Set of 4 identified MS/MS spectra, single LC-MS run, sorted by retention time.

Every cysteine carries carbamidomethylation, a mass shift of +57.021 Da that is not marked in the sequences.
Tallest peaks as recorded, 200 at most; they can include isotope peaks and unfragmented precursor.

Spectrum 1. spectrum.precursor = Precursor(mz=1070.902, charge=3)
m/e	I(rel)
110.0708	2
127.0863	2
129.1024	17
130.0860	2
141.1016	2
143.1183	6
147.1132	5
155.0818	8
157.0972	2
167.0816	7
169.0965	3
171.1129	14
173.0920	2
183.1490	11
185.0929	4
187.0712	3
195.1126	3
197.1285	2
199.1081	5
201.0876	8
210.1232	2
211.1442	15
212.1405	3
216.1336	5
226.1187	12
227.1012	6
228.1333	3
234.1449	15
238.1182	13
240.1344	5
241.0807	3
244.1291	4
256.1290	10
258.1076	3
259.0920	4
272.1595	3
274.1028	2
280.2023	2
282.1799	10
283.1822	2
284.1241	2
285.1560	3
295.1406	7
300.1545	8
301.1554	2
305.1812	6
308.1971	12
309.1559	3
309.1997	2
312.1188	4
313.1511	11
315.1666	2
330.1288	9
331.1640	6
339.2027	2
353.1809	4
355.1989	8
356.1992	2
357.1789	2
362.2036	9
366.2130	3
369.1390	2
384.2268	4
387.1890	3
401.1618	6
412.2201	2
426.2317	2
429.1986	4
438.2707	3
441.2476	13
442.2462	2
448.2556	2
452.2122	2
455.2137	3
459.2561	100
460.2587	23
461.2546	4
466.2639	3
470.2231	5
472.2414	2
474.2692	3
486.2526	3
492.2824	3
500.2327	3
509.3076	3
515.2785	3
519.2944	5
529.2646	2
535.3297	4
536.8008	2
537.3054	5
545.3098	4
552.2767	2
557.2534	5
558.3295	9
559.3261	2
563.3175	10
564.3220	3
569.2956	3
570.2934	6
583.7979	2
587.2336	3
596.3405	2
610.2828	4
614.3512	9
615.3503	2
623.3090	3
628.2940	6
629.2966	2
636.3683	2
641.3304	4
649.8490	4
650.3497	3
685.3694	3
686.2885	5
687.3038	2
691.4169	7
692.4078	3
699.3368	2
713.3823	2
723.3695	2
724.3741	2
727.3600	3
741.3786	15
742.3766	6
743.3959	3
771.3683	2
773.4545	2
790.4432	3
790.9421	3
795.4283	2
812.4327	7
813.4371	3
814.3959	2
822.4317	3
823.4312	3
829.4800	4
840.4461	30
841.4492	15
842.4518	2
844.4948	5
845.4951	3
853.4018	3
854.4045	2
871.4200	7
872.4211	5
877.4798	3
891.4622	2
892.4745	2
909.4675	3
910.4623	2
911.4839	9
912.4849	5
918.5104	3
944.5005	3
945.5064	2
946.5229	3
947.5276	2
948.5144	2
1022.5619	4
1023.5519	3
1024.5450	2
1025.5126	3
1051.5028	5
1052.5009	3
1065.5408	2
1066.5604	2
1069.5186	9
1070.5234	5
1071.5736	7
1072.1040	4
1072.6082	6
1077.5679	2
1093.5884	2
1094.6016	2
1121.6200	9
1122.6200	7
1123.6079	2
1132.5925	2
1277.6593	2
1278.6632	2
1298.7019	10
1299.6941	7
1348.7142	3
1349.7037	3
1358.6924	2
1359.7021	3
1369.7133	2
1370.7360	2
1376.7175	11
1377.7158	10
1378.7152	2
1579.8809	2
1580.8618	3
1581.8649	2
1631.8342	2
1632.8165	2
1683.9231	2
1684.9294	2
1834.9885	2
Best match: VAEEAGEKGPTPPLPSAPLAPEKDSALVPGASK
Confidence in the match: near certain
Other possibilities: n/a
Mods: none
Molecular formula: C142H232N36O48
Intensity explained: 54%
Bonds covered: 22 of 32
Explained peaks:
129.1024 → y1-H2O
130.0860 → y1-NH3
143.1183 → a2
147.1132 → y1
171.1129 → b2
173.0920 → y4-NH3++
216.1336 → y2-H2O
226.1187 → int PGA
234.1449 → y2
238.1182 → int GPT-H2O
256.1290 → int GPT
258.1076 → int EAG
272.1595 → a3
274.1028 → int DSA
282.1799 → int APL
283.1822 → int APL isotope
300.1545 → b3
301.1554 → b3 isotope
305.1812 → y3
308.1971 → int PPL
309.1997 → int PPL isotope
312.1188 → int AEE-H2O
313.1511 → int PGAS
315.1666 → int GEK
330.1288 → int AEE
331.1640 → int KDS
353.1809 → int GPTP
355.1989 → int PEK
356.1992 → int PEK isotope
362.2036 → y4
384.2268 → int KGPT
387.1890 → int DSAL
412.2201 → int EKGP
426.2317 → int APEK
429.1986 → b4
441.2476 → y5-H2O
459.2561 → y5
460.2587 → y5 isotope
466.2639 → int PLPSA
470.2231 → int PEKD
472.2414 → a5
492.2824 → int PPLPS
500.2327 → b5
529.2646 → a6
536.8008 → y11++
537.3054 → int PSAPLA
557.2534 → b6
558.3295 → y6
563.3175 → int PPLPSA
564.3220 → int PPLPSA isotope
583.7979 → b12++
623.3090 → b13-H2O++
628.2940 → int PEKDSA
629.2966 → int PEKDSA isotope
636.3683 → int PLAPEK
641.3304 → y13-NH3++
649.8490 → y13++
650.3497 → y13++ isotope
685.3694 → y14++
686.2885 → b7
790.4432 → y16++
790.9421 → y16++ isotope
814.3959 → b8
829.4800 → y9
853.4018 → b9-H2O
854.4045 → b9-H2O isotope
871.4200 → b9
872.4211 → b9 isotope
944.5005 → y10
945.5064 → y10 isotope
1051.5028 → b11-H2O
1052.5009 → b11-H2O isotope
1298.7019 → y13
1299.6941 → y13 isotope
1348.7142 → a14
1358.6924 → b14-H2O
1359.7021 → b14-NH3
1369.7133 → y14
1376.7175 → b14
1377.7158 → b14 isotope
1378.7152 → b14 2nd isotope
1579.8809 → y16
1631.8342 → b17
1834.9885 → y19

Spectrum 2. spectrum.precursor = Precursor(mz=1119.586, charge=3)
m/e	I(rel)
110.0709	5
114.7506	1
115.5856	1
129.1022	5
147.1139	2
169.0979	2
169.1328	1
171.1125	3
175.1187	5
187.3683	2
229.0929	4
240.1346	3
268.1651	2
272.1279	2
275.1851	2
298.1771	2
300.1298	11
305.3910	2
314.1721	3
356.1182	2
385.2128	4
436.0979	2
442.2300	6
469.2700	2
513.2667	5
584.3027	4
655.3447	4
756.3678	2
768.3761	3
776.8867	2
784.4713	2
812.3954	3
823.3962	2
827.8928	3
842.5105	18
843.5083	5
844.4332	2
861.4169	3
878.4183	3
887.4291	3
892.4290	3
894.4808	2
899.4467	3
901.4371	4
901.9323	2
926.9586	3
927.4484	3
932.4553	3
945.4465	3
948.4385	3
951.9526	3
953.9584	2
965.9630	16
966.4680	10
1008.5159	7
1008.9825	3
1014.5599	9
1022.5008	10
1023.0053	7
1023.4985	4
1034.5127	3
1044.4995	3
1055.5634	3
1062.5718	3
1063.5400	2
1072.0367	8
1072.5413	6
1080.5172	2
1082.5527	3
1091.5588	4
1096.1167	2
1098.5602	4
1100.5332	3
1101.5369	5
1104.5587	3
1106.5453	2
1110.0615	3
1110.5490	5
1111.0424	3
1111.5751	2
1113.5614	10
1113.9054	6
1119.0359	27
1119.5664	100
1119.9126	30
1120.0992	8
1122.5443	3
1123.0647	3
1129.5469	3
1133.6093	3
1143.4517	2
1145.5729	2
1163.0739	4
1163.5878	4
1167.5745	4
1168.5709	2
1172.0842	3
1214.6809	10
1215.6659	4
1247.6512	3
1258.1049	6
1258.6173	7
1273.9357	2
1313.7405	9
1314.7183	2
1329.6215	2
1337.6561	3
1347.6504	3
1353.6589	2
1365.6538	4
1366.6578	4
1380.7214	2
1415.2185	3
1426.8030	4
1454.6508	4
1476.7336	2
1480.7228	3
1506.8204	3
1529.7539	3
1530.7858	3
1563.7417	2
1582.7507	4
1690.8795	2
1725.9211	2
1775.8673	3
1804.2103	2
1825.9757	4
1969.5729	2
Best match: SPGCRPLPSAGSPTPTTHEIVTVGDPLLSSGLR
Confidence in the match: very likely
Other possibilities: n/a
Mods: only the fixed ones
Molecular formula: C144H238N42O48S
Intensity explained: 33%
Bonds covered: 13 of 32
Explained peaks:
110.0709 → imm H
175.1187 → y1
298.1771 → int LPS
768.3761 → b7
842.5105 → y8
843.5083 → y8 isotope
892.4290 → b18-H2O++
901.4371 → b18++
901.9323 → b18++ isotope
965.9630 → b19++
966.4680 → b19++ isotope
1014.5599 → y10
1022.5008 → b20++
1023.0053 → b20++ isotope
1023.4985 → b20++ 2nd isotope
1063.5400 → b21-NH3++
1072.0367 → b21++
1072.5413 → b21++ isotope
1080.5172 → b11
1113.5614 → prec-H2O+++
1113.9054 → prec-H2O+++ isotope
1122.5443 → b22++
1163.0739 → b23-H2O++
1167.5745 → b12
1168.5709 → b12 isotope
1172.0842 → b23++
1214.6809 → y12
1258.1049 → b25++
1258.6173 → b25++ isotope
1313.7405 → y13
1337.6561 → a14
1347.6504 → b14-H2O
1365.6538 → b14
1366.6578 → b14 isotope
1426.8030 → y14
1563.7417 → b16

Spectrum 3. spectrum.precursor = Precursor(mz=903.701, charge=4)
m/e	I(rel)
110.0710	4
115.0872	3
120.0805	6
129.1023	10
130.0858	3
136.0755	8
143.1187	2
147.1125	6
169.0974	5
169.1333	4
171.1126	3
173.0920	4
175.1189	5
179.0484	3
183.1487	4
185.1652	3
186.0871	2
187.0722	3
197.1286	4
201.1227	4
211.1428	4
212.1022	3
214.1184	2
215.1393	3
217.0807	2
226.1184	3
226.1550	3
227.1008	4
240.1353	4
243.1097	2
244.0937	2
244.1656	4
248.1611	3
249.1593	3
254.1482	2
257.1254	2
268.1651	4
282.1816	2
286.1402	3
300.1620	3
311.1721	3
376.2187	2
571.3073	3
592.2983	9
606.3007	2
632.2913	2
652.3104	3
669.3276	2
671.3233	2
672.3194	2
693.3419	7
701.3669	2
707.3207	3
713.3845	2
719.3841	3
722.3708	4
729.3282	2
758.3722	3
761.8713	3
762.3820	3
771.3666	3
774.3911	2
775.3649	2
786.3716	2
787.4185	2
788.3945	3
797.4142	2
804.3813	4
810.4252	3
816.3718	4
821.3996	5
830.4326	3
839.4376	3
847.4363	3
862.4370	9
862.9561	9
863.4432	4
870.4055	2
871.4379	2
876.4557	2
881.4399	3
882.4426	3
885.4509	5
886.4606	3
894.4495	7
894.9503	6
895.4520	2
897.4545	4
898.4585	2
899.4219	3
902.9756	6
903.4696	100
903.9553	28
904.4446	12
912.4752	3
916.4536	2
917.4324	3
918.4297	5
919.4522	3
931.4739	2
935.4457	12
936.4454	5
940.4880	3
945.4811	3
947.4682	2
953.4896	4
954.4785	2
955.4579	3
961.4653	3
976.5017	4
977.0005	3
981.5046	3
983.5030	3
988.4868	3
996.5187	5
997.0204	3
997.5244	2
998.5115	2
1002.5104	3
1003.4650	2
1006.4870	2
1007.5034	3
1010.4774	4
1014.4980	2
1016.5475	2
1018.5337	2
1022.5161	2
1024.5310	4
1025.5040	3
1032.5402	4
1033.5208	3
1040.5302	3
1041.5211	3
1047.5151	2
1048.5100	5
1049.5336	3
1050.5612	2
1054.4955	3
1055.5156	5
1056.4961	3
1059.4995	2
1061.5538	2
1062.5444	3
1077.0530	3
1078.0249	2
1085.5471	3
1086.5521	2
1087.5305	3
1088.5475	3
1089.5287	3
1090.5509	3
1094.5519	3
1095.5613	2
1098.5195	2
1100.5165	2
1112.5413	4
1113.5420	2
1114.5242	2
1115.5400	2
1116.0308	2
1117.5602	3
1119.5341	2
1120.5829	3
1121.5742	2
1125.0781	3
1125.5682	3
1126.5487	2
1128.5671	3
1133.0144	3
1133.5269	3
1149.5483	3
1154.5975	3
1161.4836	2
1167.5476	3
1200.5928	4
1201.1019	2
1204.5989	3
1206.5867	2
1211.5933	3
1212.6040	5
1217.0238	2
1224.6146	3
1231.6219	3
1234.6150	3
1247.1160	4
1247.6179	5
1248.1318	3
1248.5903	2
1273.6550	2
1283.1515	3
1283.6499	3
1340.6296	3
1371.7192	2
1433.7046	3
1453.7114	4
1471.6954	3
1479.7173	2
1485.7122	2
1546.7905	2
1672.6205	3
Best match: TSNQLHCTLGVEISPKLLAGEEDALNQTSEQTK
Confidence in the match: very likely
Other possibilities: n/a
Mods: only the fixed ones
Molecular formula: C151H251N43O57S
Intensity explained: 18%
Bonds covered: 16 of 32
Explained peaks:
110.0710 → imm H
129.1023 → y1-H2O
130.0858 → y1-NH3
147.1125 → y1
248.1611 → y2
286.1402 → int GVE
376.2187 → y3
592.2983 → y5
606.3007 → b11++
693.3419 → y6
761.8713 → b14-H2O++
775.3649 → y14++
804.3813 → y7-NH3
821.3996 → y7
917.4324 → y8-H2O
918.4297 → y8-NH3
931.4739 → b17-NH3++
935.4457 → y8
936.4454 → y8 isotope
996.5187 → b18++
997.0204 → b18++ isotope
997.5244 → b18++ 2nd isotope
1007.5034 → b28+++
1048.5100 → y9
1125.0781 → b21++
1204.5989 → prec+++
1211.5933 → b11
1234.6150 → y11
1247.1160 → b23++
1247.6179 → b23++ isotope
1273.6550 → b24-H2O++
1340.6296 → b12
1453.7114 → b13

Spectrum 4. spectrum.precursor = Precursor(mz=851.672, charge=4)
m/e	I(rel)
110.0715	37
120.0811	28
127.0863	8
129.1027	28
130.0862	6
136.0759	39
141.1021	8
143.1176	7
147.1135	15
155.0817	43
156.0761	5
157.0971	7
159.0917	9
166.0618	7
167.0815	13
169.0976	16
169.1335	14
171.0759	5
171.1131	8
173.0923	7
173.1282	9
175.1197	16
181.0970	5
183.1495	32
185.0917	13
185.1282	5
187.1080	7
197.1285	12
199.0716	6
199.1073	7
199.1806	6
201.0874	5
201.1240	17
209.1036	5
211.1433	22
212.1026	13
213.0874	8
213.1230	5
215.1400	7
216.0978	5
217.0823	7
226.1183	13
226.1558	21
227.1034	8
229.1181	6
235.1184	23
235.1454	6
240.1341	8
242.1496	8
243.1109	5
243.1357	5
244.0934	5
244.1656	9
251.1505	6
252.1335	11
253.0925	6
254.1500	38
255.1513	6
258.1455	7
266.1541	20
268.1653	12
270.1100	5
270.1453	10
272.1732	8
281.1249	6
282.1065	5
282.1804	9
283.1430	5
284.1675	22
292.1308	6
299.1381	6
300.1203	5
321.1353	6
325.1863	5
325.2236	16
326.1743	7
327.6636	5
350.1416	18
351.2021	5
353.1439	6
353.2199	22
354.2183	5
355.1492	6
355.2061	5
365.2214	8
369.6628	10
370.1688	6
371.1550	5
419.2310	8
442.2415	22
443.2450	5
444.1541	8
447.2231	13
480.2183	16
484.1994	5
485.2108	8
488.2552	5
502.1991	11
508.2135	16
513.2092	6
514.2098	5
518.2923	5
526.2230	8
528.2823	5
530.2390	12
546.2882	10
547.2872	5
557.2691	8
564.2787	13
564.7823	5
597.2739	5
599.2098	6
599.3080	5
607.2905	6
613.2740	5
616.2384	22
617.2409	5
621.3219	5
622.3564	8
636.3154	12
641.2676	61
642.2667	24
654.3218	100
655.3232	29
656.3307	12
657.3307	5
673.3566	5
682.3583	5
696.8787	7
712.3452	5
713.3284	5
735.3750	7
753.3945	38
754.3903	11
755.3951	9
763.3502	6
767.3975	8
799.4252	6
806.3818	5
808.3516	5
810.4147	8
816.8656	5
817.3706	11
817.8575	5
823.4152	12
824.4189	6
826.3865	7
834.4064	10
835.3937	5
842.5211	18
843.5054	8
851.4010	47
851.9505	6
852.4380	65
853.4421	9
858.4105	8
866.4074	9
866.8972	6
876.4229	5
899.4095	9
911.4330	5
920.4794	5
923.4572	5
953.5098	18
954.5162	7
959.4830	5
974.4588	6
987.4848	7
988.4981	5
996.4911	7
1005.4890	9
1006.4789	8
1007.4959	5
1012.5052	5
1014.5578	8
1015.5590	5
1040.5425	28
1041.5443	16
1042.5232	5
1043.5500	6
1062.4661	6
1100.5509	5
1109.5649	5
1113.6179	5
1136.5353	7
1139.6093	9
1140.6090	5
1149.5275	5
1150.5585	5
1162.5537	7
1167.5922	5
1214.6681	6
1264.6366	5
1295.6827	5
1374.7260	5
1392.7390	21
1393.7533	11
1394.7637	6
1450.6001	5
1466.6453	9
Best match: PHDYQPLPGMSENPSVYVPGVVSTVVPDSAHK
Confidence in the match: near certain
Other possibilities: n/a
Mods: none
Molecular formula: C152H231N39O48S
Intensity explained: 43%
Bonds covered: 20 of 31
Explained peaks:
110.0715 → imm H
129.1027 → y1-H2O
130.0862 → y1-NH3
136.0759 → imm Y
147.1135 → y1
235.1184 → b2
254.1500 → int VPG
255.1513 → int VPG isotope
268.1653 → int LPG
281.1249 → int NPS-H2O
282.1065 → int PDS-H2O
284.1675 → y2
299.1381 → int NPS
300.1203 → int PDS
321.1353 → b5++
327.6636 → y6++
350.1416 → b3
353.2199 → int VPGV
355.2061 → y3
365.2214 → int PLPG
369.6628 → b6++
371.1550 → int PDSA
442.2415 → y4
443.2450 → y4 isotope
447.2231 → int PSVY
502.1991 → int PGMSE
508.2135 → int PDSAH
513.2092 → b4
557.2691 → y5
613.2740 → a5
616.2384 → int PGMSEN
617.2409 → int PGMSEN isotope
636.3154 → y6-H2O
641.2676 → b5
642.2667 → b5 isotope
654.3218 → y6
655.3232 → y6 isotope
656.3307 → y6 2nd isotope
657.3307 → y6 3rd isotope
696.8787 → y14++
735.3750 → y7-H2O
753.3945 → y7
816.8656 → b15-H2O++
866.4074 → b16-H2O++
866.8972 → b16-NH3++
953.5098 → y9
954.5162 → y9 isotope
987.4848 → b9-H2O
1005.4890 → b9
1006.4789 → b18++
1040.5425 → y10
1041.5443 → y10 isotope
1136.5353 → b10
1139.6093 → y11
1140.6090 → y11 isotope
1295.6827 → y13
1374.7260 → y14-H2O
1392.7390 → y14
1393.7533 → y14 isotope
1394.7637 → y14 2nd isotope
1466.6453 → b13

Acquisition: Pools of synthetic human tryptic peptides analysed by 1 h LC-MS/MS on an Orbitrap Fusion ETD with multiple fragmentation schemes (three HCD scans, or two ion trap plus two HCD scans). The sample: run type: standard. The peptide ions were fragmented by HCD. Origin: chemical peptide synthesis.